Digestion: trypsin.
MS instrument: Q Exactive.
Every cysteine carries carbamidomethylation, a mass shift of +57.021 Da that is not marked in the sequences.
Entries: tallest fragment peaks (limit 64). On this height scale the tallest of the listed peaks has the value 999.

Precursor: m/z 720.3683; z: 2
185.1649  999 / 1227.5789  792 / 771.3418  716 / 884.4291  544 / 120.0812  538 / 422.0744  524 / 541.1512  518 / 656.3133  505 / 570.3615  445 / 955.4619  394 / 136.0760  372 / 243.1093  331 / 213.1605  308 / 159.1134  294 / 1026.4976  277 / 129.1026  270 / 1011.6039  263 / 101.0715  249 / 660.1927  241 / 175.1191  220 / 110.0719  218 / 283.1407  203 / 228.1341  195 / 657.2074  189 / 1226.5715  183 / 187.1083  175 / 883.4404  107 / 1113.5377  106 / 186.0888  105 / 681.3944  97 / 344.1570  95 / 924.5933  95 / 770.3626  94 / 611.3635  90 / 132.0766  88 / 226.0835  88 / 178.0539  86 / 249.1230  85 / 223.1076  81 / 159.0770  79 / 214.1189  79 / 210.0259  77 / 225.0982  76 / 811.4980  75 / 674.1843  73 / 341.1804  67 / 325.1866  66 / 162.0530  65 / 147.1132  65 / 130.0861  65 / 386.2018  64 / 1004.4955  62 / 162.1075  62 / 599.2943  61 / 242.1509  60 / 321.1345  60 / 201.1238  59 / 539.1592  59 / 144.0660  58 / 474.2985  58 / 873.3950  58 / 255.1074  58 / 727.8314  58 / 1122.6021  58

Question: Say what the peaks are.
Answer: 175.1191: y1 +R; 599.2943: y5; 656.3133: y6 +G; 771.3418: y7 +D; 884.4291: y8 +I; 955.4619: y9 +A; 1026.4976: y10 +A; 1113.5377: y11 +S; 1227.5789: y13 +GG; 213.1605: b2 +VL; 185.1649: a2; 159.0770: SA internal; 228.1341: LGG internal; 120.0812: immonium F; 136.0760: immonium Y

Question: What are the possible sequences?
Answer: VLGGSAAIDGGFYGR
Estimated confidence: almost certain

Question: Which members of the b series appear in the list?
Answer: b2.

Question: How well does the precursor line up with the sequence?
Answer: m/z calculated: 720.3675. Resulting error: +1.1 ppm.

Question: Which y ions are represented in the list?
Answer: y1, y5, y6, y7, y8, y9, y10, y11 and y13.